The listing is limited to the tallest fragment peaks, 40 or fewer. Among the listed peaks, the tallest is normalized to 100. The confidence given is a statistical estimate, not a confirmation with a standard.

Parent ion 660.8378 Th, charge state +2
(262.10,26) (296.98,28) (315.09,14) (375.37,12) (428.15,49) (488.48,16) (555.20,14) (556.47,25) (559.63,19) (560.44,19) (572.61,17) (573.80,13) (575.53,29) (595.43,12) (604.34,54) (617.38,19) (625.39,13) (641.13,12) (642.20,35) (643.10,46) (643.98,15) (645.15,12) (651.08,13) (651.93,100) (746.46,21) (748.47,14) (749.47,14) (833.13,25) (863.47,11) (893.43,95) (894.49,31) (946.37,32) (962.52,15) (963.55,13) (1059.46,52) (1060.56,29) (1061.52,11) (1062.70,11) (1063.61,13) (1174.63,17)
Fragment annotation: 262.10 is y2 +DK; 375.37 is y3 +L; 488.48 is y4 +I; 617.38 is y5 +E; 746.46 is y6 +E; 893.43 is y7 +F; 1063.61 is y9 +GI; 604.34 is y11²⁺ +GS; 315.09 is b4; 428.15 is b5 +I; 946.37 is b9; 1059.46 is b10 +L; 1174.63 is b11 +D; 296.98 is b4-H2O; 651.93 is prec-H2O²⁺; 894.49 is y7+i; 1060.56 is b10+i
Candidate sequences:
1. (ac)-AGSGIFEEILDK	99%
Formula: C59H93N13O21
Calculated monoisotopic mass: 1319.6609 Da
Mass error: +0.1 ppm
Explained intensity: 60%
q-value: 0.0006
Protein match: NADP-dependent glyceraldehyde-3-phosphate dehydrogenase (KP509_07G028200, A0A8T2UGD2)
Protein positions: 2-13
Precursor neutral mass: 1319.661 Da
Stretches of unproven order: G2-S3

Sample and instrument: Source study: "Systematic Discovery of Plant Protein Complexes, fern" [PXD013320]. Organism(s): Ceratopteris richardii. Sample details: run type: fraction series; material: frond extract; extract: native extract, size exclusion chromatography. Proteins were proteolysed with trypsin. Mass spectrometer used: Orbitrap Fusion. Fragments were measured at unit resolution, so match them within 0.5 m/z.